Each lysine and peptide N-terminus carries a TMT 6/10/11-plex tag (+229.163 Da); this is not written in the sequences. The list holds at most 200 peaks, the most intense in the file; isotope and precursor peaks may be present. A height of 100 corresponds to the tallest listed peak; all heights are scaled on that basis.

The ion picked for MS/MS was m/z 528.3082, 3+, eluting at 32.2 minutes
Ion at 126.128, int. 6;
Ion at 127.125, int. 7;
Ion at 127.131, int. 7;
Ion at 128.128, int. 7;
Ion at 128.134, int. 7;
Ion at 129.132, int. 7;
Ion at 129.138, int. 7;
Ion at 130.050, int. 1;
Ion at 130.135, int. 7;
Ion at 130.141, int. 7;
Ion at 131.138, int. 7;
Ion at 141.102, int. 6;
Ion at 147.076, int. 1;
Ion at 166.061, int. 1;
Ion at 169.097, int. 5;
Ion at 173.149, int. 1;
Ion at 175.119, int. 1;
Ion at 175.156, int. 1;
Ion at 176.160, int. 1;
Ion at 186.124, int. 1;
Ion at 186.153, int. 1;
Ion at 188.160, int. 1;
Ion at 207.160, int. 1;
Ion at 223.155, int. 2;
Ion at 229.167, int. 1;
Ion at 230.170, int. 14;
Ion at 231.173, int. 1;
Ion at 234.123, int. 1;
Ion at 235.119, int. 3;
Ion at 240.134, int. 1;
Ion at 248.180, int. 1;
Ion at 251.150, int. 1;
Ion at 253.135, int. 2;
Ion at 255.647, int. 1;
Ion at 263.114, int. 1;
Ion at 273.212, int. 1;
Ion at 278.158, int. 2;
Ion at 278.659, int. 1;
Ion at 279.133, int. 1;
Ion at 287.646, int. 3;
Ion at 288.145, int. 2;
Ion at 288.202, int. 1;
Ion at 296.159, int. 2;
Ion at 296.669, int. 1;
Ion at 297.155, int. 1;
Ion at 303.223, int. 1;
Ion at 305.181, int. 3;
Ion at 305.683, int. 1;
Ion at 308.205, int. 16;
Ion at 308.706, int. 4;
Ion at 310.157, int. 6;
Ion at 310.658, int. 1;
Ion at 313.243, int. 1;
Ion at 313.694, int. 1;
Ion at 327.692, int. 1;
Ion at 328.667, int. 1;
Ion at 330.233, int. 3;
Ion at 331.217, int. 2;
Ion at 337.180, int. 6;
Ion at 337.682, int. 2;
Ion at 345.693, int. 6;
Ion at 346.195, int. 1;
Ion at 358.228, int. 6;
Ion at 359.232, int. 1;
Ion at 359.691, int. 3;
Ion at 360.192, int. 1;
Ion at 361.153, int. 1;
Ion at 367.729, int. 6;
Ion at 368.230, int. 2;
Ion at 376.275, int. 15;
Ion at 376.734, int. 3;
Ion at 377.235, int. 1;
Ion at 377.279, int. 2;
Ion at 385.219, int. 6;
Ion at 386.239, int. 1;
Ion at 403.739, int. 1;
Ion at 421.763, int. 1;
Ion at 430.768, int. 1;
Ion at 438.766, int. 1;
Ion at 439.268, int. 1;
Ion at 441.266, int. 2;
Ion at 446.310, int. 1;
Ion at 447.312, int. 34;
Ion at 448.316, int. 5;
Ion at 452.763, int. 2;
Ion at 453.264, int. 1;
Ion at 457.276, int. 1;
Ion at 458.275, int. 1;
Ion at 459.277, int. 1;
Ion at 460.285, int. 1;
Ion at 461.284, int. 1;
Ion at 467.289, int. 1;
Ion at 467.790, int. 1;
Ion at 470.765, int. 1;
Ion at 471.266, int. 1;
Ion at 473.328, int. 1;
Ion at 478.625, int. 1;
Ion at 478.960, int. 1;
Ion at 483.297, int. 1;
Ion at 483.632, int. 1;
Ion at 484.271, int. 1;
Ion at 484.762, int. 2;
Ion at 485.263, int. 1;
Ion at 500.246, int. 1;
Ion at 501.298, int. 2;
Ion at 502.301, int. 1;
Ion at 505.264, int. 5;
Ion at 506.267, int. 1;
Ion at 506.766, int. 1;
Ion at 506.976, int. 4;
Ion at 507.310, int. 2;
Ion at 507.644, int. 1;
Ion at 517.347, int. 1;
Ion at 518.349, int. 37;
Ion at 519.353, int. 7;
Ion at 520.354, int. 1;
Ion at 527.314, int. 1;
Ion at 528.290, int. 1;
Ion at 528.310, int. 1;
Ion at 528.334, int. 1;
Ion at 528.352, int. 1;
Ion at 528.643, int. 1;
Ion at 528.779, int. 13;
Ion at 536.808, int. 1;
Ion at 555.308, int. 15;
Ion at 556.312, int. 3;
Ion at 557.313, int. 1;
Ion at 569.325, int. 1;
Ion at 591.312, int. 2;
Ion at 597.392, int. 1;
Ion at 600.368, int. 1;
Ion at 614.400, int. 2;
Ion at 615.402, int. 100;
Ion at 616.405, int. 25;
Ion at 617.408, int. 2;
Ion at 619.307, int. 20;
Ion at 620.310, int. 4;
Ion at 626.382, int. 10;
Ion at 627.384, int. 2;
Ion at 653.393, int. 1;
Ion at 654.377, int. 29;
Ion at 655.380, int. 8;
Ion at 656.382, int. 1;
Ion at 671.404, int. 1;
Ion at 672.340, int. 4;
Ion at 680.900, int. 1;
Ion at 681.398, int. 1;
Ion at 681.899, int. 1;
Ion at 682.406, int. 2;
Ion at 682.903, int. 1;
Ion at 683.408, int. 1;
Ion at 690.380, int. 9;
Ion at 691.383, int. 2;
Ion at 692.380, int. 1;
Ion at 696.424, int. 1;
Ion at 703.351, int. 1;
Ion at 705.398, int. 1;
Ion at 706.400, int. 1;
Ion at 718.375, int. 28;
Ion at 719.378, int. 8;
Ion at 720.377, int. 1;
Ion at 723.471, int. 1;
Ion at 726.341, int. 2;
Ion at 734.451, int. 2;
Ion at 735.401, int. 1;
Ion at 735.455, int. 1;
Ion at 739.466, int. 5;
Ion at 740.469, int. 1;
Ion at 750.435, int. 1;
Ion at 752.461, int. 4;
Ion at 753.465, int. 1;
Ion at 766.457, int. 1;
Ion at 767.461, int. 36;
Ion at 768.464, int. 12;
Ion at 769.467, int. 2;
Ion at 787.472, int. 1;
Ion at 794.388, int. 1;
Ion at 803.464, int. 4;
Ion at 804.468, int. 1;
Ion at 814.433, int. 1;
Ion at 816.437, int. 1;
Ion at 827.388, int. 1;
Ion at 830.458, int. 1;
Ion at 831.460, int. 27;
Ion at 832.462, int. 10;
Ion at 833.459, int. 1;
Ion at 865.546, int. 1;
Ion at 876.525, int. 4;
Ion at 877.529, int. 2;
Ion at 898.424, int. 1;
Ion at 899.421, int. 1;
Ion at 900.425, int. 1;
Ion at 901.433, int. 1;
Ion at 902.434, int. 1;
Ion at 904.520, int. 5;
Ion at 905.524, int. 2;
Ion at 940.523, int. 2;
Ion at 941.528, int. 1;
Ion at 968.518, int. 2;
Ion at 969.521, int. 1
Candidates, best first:
- QM(ox)NVLHPAAK (prob. 0.99)
Modified residues: oxidation on M2
Molecular formula: C64[13C]8H121N17[15N]2O18S
Calculated mass: 1581.9067 Da
Precursor mass error: -2.5 ppm
Explained intensity: 78%
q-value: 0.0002
From protein: T-complex protein 1 subunit delta (CCT4, Q9VK69)
Taxon: Drosophila melanogaster
Measured neutral mass: 1581.903 Da
Stretches of unproven order: none
Identified fragments: 376.275 -> y1 +K, 447.312 -> y2 +A, 518.349 -> y3 +A, 615.402 -> y4 +P, 308.205 -> y4²⁺, 752.461 -> y5 +H, 376.734 -> y5²⁺, 865.546 -> y6 +L, 358.228 -> b1 +Q, 505.264 -> b2 +M(ox), 619.307 -> b3 +N, 718.375 -> b4 +V, 831.460 -> b5 +L, 968.518 -> b6 +H, 484.762 -> b6²⁺, 597.392 -> y4-H2O, 441.266 -> b2-CH4SO, 555.308 -> b3-CH4SO, 654.377 -> b4-CH4SO, 767.461 -> b5-CH4SO, 814.433 -> b5-NH3, 904.520 -> b6-CH4SO, 330.233 -> a1, 591.312 -> a3, 690.380 -> a4, 803.464 -> a5, 940.523 -> a6, 506.976 -> p-CH4SO³⁺, 528.310 -> p³⁺, 141.102 -> internal-PA-CO, 169.097 -> internal-PA, 223.155 -> internal-LH-CO, 235.119 -> internal-HP, 240.134 -> internal-PAA, 251.150 -> internal-LH, 361.153 -> internal-M(ox)NV, 230.170 -> whole tag, 126.128 -> reporter ion, 127.125 -> reporter ion, 127.131 -> reporter ion, 128.128 -> reporter ion, 128.134 -> reporter ion, 129.132 -> reporter ion, 129.138 -> reporter ion, 130.135 -> reporter ion, 130.141 -> reporter ion, 131.138 -> reporter ion, 231.173 -> whole tag+i, 308.706 -> y4²⁺+i, 359.232 -> b1+i, 377.235 -> y5²⁺+i, 377.279 -> y1+i, 448.316 -> y2+i, 485.263 -> b6²⁺+i, 506.267 -> b2+i, 507.310 -> p-CH4SO³⁺+i, 507.644 -> p-CH4SO³⁺+2i, 519.353 -> y3+i, 520.354 -> y3+2i, 528.643 -> p³⁺+i, 556.312 -> b3-CH4SO+i, 557.313 -> b3-CH4SO+2i, 616.405 -> y4+i, 617.408 -> y4+2i, 620.310 -> b3+i, 655.380 -> b4-CH4SO+i, 656.382 -> b4-CH4SO+2i, 691.383 -> a4+i, 692.380 -> a4+2i, 719.378 -> b4+i, 720.377 -> b4+2i, 753.465 -> y5+i, 768.464 -> b5-CH4SO+i, 769.467 -> b5-CH4SO+2i, 804.468 -> a5+i, 832.462 -> b5+i, 833.459 -> b5+2i, 905.524 -> b6-CH4SO+i, 941.528 -> a6+i, 969.521 -> b6+i

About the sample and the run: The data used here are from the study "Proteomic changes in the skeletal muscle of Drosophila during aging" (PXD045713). Source species: Drosophila melanogaster. Digestion was done with trypsin. Fragment spectra were generated by HCD and measured on Orbitrap Fusion.